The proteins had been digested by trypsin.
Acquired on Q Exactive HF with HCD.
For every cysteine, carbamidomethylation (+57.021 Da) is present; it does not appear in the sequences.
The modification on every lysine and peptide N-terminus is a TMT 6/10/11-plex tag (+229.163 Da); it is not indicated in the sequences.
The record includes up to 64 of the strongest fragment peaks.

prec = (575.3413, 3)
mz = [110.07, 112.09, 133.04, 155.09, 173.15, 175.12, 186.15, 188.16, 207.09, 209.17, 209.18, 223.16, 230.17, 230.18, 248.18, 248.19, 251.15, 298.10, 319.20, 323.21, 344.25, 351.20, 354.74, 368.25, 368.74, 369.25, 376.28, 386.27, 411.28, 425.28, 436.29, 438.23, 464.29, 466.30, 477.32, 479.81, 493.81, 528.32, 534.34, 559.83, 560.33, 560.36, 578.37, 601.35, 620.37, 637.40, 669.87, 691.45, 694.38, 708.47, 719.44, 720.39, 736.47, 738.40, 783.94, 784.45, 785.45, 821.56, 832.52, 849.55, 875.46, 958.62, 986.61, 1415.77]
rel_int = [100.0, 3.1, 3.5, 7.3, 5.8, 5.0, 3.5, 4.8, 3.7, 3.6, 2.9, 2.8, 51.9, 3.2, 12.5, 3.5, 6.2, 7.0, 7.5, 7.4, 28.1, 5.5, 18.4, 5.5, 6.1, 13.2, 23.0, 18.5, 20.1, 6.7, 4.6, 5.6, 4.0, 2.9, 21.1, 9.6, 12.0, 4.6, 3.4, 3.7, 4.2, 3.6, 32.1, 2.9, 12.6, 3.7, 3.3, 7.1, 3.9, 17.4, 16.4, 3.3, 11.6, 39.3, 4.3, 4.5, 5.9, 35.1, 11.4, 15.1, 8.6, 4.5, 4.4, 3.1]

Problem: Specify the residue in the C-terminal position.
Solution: Residue: lysine (K).

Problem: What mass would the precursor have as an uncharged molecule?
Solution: First m/z − 1.00728, then × 3: 1723.002 Da.

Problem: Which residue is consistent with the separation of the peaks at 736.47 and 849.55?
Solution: The gap comes to 113.08. The residue that fits is leucine or isoleucine (L/I), residue mass 113.08.

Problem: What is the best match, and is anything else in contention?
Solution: RPPGVLHCTTK, 0.99

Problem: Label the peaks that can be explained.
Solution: 376.28 is y1, 477.32 is y2, 578.37 is y3, 738.40 is y4, 875.46 is y5, 438.23 is y5²⁺, 669.87 is y10²⁺, 386.27 is b1, 637.40 is b4, 319.20 is b4²⁺, 736.47 is b5, 368.74 is b5²⁺, 849.55 is b6, 425.28 is b6²⁺, 986.61 is b7, 493.81 is b7²⁺, 560.36 is y3-H2O, 720.39 is y4-H2O, 466.30 is b2-NH3, 620.37 is b4-NH3, 719.44 is b5-NH3, 832.52 is b6-NH3, 708.47 is a5, 821.56 is a6, 958.62 is a7, 223.16 is int. LH-CO, 251.15 is int. LH, 298.10 is int. HC, 351.20 is int. PPGV, 464.29 is int. PPGVL, 601.35 is int. PPGVLH, 110.07 is immonium H, 112.09 is immonium R-NH3, 133.04 is immonium C(cam), 230.17 is intact tag

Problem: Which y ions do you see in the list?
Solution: y1, y2, y3, y4, y5 and y10.

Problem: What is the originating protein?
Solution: 2',3'-cyclic-nucleotide 3'-phosphodiesterase (CNP, P09543), residues 245 to 255.